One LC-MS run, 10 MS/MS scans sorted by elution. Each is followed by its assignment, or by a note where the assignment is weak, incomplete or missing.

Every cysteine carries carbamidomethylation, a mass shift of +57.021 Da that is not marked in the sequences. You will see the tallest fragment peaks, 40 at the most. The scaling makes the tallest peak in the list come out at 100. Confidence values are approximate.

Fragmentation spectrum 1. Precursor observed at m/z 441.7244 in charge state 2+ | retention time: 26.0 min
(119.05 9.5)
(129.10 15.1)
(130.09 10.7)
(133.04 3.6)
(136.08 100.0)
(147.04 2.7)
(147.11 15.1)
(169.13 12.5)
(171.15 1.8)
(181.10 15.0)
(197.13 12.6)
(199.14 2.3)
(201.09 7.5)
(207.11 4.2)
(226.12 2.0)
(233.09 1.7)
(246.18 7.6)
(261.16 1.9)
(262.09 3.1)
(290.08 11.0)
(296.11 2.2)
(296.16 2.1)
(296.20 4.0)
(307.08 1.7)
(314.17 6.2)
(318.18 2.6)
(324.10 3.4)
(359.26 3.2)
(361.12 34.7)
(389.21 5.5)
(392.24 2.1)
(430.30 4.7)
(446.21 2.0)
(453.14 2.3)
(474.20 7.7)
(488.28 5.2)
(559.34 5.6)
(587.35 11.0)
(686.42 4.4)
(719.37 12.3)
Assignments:
129.10	y1-H2O
130.09	y1-NH3
133.04	immonium C(cam)
136.08	immonium Y
147.11	y1
201.09	int. EA
246.18	y2
262.09	int. CE-CO
290.08	int. CE
296.11	a2
296.16	int. EAL-H2O
314.17	int. EAL
324.10	b2
359.26	y3
361.12	int. CEA
430.30	y4
453.14	b3
474.20	int. CEAL
559.34	y5
719.37	y6
Call: YCEALVK
Est. probability: 99%
Alternatives: none close
PTMs: only the fixed ones; Calculated monoisotopic mass: 881.4317 Da; Mass error: +2.9 ppm; Backbone bonds with an ion: 6 of 6; From protein: (R)-2-hydroxyglutaryl-CoA dehydratase subunit beta (TPE_0431, S5ZK33); Observed mass: 881.434 Da
Another precursor seems to contribute: VPVVVAGNK (2+, m/z 441.78): b2 197.13, y2 261.16, b3 296.20, y3 318.18, y4 389.21, y5 488.28, y6 587.35, y7 686.42

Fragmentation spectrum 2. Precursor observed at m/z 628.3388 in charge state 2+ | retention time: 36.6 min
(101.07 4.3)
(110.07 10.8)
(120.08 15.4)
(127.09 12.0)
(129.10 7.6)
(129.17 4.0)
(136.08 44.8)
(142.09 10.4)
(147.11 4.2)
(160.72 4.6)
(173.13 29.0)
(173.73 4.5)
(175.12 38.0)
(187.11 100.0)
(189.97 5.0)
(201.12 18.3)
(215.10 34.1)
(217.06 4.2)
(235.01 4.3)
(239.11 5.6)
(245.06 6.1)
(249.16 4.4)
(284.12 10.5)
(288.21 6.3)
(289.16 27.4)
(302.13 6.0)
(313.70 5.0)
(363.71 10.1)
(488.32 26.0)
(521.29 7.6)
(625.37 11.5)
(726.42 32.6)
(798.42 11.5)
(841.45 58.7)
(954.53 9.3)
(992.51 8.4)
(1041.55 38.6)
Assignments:
110.07	immonium H
173.13	int. SL-CO
175.12	y1
187.11	a2
201.12	int. SL
215.10	b2
239.11	int. TH
284.12	b3-H2O
288.21	y2
302.13	b3
363.71	y6++
488.32	y4
521.29	y9++
625.37	y5
726.42	y6
841.45	y7
954.53	y8
1041.55	y9
Call: DVSLDTHTVLR
Est. probability: 99%
Alternatives: none close
PTMs: none; Calculated monoisotopic mass: 1254.6568 Da; Mass error: +5.0 ppm; Backbone bonds with an ion: 8 of 10; From protein: Uncharacterized protein TP-0789 domain-containing protein (TPE_2750, S5ZRA6); Observed mass: 1254.663 Da

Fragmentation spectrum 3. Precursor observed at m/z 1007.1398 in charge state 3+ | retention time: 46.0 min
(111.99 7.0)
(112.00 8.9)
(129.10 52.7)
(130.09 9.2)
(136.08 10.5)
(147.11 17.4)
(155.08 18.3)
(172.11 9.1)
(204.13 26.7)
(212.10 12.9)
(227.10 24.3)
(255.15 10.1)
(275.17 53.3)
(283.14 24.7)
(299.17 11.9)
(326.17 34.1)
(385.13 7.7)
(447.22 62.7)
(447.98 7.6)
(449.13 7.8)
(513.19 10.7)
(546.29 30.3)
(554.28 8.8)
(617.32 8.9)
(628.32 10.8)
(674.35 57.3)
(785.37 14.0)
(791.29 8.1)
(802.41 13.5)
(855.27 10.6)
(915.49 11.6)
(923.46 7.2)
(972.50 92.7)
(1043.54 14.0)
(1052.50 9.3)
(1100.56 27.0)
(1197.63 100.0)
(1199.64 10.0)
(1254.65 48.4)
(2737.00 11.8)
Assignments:
129.10	y1-H2O
130.09	y1-NH3
136.08	immonium Y
147.11	y1
155.08	int. GP
204.13	y2
212.10	int. GPG
227.10	int. PE
275.17	y3
283.14	int. AGPG
299.17	int. GLQ
326.17	int. PEV
447.22	y5
449.13	int. GEDM[+15.9949]
513.19	b6-CH4SO
546.29	y6
554.28	int. PEVID
617.32	y7
674.35	y8
785.37	y9-NH3
791.29	b8-CH4SO
802.41	y9
855.27	b8
915.49	y10
972.50	y11
1043.54	y12
1100.56	y13
1197.63	y14
1254.65	y15
Call: GGEDM[+15.9949]ADYKPEVIDGTAGPGAGLQGAVGDAGK
Est. probability: 90%
Alternatives: none close
PTMs: oxidation on M5; Calculated monoisotopic mass: 3018.3877 Da; Mass error: +3.3 ppm; Backbone bonds with an ion: 15 of 31; From protein: Glycine reductase complex selenoprotein GrdB2 (TPE_2133, S5ZPS2); Observed mass: 3018.398 Da

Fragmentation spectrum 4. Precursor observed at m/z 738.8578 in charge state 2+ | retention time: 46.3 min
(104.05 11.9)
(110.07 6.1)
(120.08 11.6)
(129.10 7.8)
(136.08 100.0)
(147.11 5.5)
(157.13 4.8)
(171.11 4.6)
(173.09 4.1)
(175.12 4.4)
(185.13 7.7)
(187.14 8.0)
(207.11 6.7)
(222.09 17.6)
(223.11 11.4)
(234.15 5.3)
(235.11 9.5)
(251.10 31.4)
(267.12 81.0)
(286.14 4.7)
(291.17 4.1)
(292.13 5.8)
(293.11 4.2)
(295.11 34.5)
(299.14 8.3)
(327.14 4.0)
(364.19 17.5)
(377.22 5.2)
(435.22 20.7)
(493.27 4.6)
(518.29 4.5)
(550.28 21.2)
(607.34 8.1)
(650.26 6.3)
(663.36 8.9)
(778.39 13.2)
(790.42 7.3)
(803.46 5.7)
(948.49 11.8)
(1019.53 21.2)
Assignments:
104.05	immonium M
129.10	y1-H2O
136.08	immonium Y
147.11	y1
171.11	int. GI
173.09	int. TA
207.11	int. YA-CO
234.15	y2
235.11	int. YA
267.12	a2
286.14	int. GID
292.13	int. YAG
295.11	b2
299.14	int. YY-CO
327.14	int. YY
493.27	y5
550.28	y6
663.36	y7
778.39	y8
948.49	y10
1019.53	y11
Call: MYYAGIDIGSTASK
Est. probability: 99%
Alternatives: none close
PTMs: none; Calculated monoisotopic mass: 1475.6966 Da; Mass error: +3.0 ppm; Backbone bonds with an ion: 9 of 13; From protein: (R)-hydroxyglutaryl-CoA dehydratase activator (hgdC, S6A7Z2); Observed mass: 1475.701 Da

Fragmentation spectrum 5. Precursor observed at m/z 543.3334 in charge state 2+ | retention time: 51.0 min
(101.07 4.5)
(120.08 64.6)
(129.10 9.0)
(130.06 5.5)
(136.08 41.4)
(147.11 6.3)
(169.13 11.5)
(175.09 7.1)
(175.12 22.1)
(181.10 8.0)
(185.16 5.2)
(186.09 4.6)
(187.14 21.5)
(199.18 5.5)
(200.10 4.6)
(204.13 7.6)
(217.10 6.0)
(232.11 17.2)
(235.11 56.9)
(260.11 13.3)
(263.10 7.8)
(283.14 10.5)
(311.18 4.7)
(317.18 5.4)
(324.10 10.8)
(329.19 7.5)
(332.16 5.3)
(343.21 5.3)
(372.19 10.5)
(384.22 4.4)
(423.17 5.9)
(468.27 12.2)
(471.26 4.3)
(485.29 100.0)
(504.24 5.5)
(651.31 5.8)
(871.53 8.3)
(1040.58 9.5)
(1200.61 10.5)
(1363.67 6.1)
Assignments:
129.10	y1-H2O
147.11	y1
187.14	a2
871.53	y8
Call: TLGVNIILDK
Est. probability: 60%
Alternatives: none of these (prob. 40%)
Observed mass: 1084.652 Da
Another precursor seems to contribute: DFYCVILDDPGRR (3+, m/z 542.60): y1 175.12, b2 263.10, y4 485.29, y9 1040.58, y10 1200.61, y11 1363.67

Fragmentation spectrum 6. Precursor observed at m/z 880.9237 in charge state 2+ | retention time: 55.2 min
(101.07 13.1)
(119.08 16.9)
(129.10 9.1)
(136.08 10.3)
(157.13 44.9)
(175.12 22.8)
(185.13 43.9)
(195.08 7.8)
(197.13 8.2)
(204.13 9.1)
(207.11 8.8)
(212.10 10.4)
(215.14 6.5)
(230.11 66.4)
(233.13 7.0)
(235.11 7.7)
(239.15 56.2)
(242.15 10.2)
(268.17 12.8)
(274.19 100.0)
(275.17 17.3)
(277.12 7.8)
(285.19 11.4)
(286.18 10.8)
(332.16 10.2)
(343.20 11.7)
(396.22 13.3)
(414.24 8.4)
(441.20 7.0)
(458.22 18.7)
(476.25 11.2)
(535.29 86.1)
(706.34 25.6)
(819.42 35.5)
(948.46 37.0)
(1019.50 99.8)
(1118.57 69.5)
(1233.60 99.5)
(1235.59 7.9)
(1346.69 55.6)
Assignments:
129.10	y1-H2O
136.08	immonium Y
204.13	y2
275.17	y3
535.29	y5
Call: LSFEEGVDSYVPYAGK
Est. probability: 60%
Alternatives: none of these (prob. 40%)
Observed mass: 1759.833 Da
Another precursor seems to contribute: ALTQLDVAELTESDVR (2+, m/z 880.46): y1 175.12, b2 185.13, y2 274.19, b3 286.18, b4 414.24, y4 476.25, y6 706.34, y7 819.42, y8 948.46, y9 1019.50, y10 1118.57, y11 1233.60, y12 1346.69

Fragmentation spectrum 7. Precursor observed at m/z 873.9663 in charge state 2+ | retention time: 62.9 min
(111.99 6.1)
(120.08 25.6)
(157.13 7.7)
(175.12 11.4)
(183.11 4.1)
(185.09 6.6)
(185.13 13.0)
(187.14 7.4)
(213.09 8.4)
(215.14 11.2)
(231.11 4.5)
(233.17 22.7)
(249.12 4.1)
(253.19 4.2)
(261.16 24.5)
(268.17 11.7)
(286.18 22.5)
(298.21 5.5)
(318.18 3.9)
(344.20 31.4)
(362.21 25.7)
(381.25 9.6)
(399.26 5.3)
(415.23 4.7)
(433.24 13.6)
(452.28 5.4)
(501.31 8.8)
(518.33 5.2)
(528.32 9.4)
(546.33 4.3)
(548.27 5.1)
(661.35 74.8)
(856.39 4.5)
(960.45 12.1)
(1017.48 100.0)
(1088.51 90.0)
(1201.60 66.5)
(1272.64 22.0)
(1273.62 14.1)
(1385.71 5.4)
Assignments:
120.08	immonium F
157.13	int. LA-CO
175.12	y1
185.09	int. SP
185.13	int. LA
187.14	int. TL-CO
213.09	int. PD
215.14	int. TL
231.11	int. FT-H2O
233.17	a2
249.12	int. FT
261.16	b2
268.17	int. TLA-H2O
286.18	int. TLA
298.21	int. LAL
344.20	b3-H2O
362.21	b3
399.26	int. TLAL
433.24	int. FTLA
518.33	a5
528.32	b5-H2O
546.33	b5
548.27	y5
661.35	y6
856.39	y8-NH3
960.45	y9
1017.48	y10
1088.51	y11
1201.60	y12
1272.64	y13
1385.71	y14
Call: LFTLALAGSPDIGAMNR
Est. probability: 99%
Alternatives: none close
PTMs: none; Calculated monoisotopic mass: 1745.9134 Da; Mass error: +2.6 ppm; Backbone bonds with an ion: 10 of 16; From protein: Alpha-2-macroglobulin domain-containing protein (TPE_2584, S6A540); Observed mass: 1745.918 Da

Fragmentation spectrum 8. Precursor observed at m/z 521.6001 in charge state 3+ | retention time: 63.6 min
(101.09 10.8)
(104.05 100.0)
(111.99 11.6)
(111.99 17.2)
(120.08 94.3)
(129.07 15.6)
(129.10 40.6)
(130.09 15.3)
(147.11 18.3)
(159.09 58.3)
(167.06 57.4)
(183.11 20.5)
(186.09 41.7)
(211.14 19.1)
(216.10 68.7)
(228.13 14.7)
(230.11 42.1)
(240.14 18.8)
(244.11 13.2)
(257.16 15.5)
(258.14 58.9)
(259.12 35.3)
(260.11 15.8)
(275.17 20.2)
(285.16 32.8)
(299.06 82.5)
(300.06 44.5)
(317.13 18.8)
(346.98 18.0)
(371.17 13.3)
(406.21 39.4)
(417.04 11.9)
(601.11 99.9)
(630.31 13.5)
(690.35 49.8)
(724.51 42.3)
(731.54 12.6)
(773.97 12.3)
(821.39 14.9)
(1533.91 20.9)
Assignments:
104.05	immonium M
129.10	y1-H2O
130.09	y1-NH3
147.11	y1
159.09	immonium W
216.10	b2
228.13	int. VAG
257.16	y2-H2O
258.14	y2-NH3
275.17	y2
285.16	int. NVA
317.13	int. MGQ
406.21	y3
690.35	y6
821.39	y7
Call: TNVAGWLMGQVMQK
Est. probability: 90%
Alternatives: none close
PTMs: none; Calculated monoisotopic mass: 1561.7745 Da; Mass error: +2.5 ppm; Backbone bonds with an ion: 6 of 13; From protein: Aspartyl/glutamyl-tRNA(Asn/Gln) amidotransferase subunit B (gatB, S5ZWZ1); Observed mass: 1561.778 Da

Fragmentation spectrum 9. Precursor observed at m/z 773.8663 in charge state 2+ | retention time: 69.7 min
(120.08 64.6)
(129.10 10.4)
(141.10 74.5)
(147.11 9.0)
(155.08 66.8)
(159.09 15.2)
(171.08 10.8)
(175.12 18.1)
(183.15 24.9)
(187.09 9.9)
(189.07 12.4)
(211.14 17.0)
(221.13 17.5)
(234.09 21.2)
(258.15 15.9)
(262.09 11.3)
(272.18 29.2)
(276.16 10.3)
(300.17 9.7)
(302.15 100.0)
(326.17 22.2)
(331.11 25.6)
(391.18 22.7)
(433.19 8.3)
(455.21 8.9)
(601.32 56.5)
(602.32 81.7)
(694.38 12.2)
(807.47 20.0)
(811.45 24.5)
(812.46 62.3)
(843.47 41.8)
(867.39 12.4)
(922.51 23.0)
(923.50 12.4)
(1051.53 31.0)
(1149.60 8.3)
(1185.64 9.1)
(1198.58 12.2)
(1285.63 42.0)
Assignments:
120.08	immonium F
175.12	y1
234.09	a2
262.09	b2
331.11	b3-H2O
694.38	y6
807.47	y7
922.51	y8
1051.53	y9
1285.63	y11
Call: CTSFEDLFSAITR
Est. probability: 99%
Alternatives: none close
PTMs: only the fixed ones; Calculated monoisotopic mass: 1545.7133 Da; Mass error: +3.0 ppm; Backbone bonds with an ion: 6 of 12; From protein: Iron-sulfur cluster-binding protein (TPE_1115, S6A3J3); Observed mass: 1545.718 Da

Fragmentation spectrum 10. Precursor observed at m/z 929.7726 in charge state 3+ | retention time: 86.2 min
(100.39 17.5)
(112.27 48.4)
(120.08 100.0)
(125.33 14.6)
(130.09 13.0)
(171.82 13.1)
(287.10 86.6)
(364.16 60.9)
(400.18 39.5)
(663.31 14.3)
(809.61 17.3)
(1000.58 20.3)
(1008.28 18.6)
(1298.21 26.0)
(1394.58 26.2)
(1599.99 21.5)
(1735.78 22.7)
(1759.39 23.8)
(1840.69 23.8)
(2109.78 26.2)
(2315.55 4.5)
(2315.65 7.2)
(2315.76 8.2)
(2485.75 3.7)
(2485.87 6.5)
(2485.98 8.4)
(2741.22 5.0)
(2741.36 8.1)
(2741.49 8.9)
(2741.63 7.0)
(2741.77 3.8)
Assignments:
120.08	immonium F
130.09	y1-NH3
287.10	b3
364.16	y3
400.18	b4
663.31	y6
Call: DGNIITACSAGAAEEFSFALVEAVCGK
Est. probability: 60%
Alternatives: none of these (prob. 40%)
Observed mass: 2786.296 Da

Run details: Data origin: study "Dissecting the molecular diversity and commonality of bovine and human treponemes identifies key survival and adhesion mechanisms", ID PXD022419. Conditions of this sample: organism: Treponema pedis; material: cell pellet. Protein digestion was performed with trypsin. Data acquired on Q Exactive.